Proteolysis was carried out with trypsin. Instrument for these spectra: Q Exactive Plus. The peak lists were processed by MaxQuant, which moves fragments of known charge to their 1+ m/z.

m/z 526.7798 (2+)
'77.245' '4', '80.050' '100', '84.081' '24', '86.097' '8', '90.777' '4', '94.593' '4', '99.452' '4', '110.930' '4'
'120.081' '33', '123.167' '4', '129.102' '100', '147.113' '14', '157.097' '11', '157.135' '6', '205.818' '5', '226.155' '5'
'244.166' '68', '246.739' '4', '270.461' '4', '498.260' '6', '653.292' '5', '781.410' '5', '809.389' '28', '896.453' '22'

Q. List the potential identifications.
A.
* GVFGRYEPK: very high, 99%

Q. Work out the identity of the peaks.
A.
  84.08 imm K-NH3
  120.08 imm F
  129.10 a2
  147.11 y1
  157.10 b2
  226.16 y2-H2O
  244.17 y2
  498.26 y8 2+
  809.39 b7
  896.45 y7